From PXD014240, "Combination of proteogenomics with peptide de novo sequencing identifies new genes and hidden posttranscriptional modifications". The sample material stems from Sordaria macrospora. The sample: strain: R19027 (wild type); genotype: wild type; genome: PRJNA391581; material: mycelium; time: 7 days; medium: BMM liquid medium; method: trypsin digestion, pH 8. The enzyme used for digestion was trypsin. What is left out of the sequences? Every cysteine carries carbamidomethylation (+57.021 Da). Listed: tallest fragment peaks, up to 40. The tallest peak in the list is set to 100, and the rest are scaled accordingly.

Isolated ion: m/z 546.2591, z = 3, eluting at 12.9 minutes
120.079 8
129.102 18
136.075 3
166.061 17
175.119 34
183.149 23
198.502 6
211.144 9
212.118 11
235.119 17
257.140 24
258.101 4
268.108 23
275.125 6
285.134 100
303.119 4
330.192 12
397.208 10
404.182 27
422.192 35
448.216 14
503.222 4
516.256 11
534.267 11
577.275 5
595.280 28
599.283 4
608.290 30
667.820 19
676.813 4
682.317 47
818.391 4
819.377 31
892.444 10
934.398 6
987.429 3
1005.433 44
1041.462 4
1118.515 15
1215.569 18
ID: FHHPIADHSFSADR
Estimated probability: 99%
Other contenders: none in contention
Chemical formula: C73H101N23O21
Theoretical neutral mass: 1635.7542 Da
Mass error: +0.8 ppm
Explained intensity: 83%
Cleavages seen: 10 of 13
Precursor neutral mass: 1635.755 Da
Peptide ends: one end was not made by the enzyme
Peak annotations:
120.079 8 immonium F
129.102 18 ?
136.075 3 ?
166.061 17 ?
175.119 34 y1
183.149 23 int(PI-28)
198.502 6 ?
211.144 9 int(PI)
212.118 11 ?
235.119 17 int(HP)
257.140 24 a2
258.101 4 ?
268.108 23 ?
275.125 6 int(HH)
285.134 100 b2
303.119 4 ?
330.192 12 ?
397.208 10 int(PIAD)
404.182 27 b3-18
422.192 35 b3
448.216 14 y4
503.222 4 y9^2
516.256 11 ?
534.267 11 int(PIADH)
577.275 5 y5-18
595.280 28 y5
599.283 4 y11-18^2
608.290 30 y11^2
667.820 19 y12-18^2
676.813 4 y12^2
682.317 47 y6
818.391 4 b7
819.377 31 y7
892.444 10 ?
934.398 6 y8
987.429 3 y9-18
1005.433 44 y9
1041.462 4 ?
1118.515 15 y10
1215.569 18 y11